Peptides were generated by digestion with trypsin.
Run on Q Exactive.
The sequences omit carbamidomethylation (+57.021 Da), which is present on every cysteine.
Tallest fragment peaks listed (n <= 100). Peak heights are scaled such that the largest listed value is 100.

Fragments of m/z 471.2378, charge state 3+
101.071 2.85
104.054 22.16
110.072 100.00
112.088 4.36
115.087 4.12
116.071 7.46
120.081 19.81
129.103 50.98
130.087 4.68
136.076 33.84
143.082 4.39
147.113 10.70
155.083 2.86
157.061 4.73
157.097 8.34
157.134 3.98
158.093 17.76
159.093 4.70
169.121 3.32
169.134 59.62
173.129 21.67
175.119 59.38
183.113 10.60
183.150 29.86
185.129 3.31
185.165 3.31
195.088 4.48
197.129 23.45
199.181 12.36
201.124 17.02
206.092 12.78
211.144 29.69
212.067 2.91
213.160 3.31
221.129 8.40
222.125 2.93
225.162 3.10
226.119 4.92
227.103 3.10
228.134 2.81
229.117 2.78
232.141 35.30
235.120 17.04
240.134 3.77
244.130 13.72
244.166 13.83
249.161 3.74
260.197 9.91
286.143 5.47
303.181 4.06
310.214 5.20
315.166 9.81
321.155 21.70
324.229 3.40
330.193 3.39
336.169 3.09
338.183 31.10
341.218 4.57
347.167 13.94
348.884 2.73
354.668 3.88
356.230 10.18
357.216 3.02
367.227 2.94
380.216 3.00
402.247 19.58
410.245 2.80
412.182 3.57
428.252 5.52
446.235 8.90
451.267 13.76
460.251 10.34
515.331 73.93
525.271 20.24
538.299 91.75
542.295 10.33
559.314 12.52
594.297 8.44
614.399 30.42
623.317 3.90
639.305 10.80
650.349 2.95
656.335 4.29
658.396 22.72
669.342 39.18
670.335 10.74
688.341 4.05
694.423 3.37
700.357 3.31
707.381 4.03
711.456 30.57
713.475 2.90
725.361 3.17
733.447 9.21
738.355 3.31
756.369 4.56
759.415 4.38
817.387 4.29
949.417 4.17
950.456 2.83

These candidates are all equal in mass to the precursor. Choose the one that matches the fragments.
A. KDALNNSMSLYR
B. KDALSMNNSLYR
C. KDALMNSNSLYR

The answer is A, KDALNNSMSLYR. b and y ions matched in the spectrum: 11 for A, 7 for B and 7 for C.

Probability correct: 0.99
Peak annotations: 538.299 y4, 175.119 y1, 669.342 y5, 136.076 Imm-Y, 338.183 y2, 104.054 Imm-M, 321.155 y2-NH3, 525.271 b5-NH3, 158.093 y1-NH3, 451.267 y3, 244.130 b2, 639.305 b6-NH3, 542.295 b5, 315.166 b3, 428.252 b4, 226.119 b2-H2O, 756.369 y6, 112.088 Imm-R-NH3, 656.335 b6, 738.355 y6-H2O, 725.361 b7-H2O, 227.103 b2-NH3, 410.245 b4-H2O